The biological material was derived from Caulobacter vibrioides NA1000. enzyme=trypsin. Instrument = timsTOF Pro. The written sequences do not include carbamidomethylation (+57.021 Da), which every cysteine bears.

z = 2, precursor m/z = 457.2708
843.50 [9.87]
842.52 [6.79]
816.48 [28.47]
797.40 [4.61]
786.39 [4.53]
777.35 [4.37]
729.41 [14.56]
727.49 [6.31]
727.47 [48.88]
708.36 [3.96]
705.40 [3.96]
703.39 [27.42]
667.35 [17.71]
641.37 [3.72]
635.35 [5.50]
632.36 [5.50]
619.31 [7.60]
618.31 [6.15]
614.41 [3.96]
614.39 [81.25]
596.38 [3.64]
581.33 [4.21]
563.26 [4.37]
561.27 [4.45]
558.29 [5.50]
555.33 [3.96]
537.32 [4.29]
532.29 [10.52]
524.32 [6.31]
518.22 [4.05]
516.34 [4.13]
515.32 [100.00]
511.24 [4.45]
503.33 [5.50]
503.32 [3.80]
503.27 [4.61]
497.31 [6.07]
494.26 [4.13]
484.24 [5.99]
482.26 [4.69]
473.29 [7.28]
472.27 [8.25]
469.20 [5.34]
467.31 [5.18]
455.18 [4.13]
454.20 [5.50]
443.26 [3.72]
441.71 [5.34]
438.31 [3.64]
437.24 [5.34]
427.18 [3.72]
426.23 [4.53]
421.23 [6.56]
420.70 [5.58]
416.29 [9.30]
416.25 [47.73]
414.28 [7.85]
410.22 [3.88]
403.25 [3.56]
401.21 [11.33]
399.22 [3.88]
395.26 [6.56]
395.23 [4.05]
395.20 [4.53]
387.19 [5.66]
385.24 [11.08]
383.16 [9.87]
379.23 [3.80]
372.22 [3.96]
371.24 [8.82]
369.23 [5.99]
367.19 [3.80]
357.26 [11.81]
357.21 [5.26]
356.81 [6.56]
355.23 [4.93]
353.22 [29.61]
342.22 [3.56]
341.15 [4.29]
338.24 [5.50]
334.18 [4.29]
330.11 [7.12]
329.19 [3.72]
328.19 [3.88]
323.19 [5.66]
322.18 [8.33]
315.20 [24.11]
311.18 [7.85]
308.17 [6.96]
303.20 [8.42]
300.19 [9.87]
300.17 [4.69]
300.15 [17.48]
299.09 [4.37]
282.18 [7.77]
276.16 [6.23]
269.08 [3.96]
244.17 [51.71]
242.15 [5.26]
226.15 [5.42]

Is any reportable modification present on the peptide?
None to report.

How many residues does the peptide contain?
Its length is 9 residues.

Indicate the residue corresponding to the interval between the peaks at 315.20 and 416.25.
The peaks are 101.05 apart, matching threonine (T) with residue mass 101.05.

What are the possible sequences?
ADLVVTAPK [confident]

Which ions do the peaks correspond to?
244.17	y2
315.20	y3
416.25	y4
515.32	y5
614.39	y6
727.47	y7
300.15	b3
399.22	b4
226.15	y2-H2O
497.31	y5-H2O
355.23	y7-H2O 2+
581.33	b6-H2O
282.18	int. VVT-H2O
300.19	int. VVT

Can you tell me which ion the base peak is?
It is y5 at m/z 515.32: the last 5 residues (VTAPK), charge 1+.